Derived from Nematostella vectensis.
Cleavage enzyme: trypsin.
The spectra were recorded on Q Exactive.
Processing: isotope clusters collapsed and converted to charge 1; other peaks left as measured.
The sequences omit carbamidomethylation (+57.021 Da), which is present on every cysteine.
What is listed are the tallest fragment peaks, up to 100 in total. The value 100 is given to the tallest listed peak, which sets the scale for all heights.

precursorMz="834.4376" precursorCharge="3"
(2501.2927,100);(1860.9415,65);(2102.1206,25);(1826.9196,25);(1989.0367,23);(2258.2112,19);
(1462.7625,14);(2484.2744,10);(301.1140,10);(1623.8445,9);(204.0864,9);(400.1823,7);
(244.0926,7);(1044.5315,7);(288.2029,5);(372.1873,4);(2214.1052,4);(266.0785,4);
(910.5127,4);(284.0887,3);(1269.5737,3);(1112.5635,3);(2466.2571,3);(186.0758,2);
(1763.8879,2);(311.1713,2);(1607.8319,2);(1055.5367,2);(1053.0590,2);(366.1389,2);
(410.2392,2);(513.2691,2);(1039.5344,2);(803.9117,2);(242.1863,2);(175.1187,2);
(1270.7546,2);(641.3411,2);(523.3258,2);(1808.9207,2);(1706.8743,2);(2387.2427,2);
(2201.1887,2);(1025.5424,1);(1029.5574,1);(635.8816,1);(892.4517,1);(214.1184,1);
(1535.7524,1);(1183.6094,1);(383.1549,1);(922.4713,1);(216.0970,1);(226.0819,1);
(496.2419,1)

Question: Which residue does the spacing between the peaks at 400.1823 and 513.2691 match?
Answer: A residue mass of 113.0841, that of leucine or isoleucine (L/I), matches the observed gap of 113.0868.

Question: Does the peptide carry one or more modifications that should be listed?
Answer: No modification to report.

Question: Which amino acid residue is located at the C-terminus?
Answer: Arginine (R)

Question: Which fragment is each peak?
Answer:
175.1187: y1
288.2029: y2
892.4517: y7
1462.7625: y12
1763.8879: y15
1860.9415: y16
1989.0367: y17
2102.1206: y18
2201.1887: y19
2258.2112: y20
2387.2427: y21
244.0926: b2
301.1140: b3
400.1823: b4
513.2691: b5
1039.5344: b10
2214.1052: b20
226.0819: b2-H2O
284.0887: b3-NH3
383.1549: b4-NH3
496.2419: b5-NH3
216.0970: a2
372.1873: a4
2501.2927: parent
242.1863: internal-LK

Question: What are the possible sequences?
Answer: NEGVLKPSVDITAREPTNYELR
ID confidence: 0.99

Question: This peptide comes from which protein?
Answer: C2 domain-containing protein (NEMVEDRAFT_v1g98802, A7RZG6), residues 1581 to 1602.

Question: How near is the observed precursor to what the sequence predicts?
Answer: -0.5 ppm, based on a calculated m/z of 834.4380.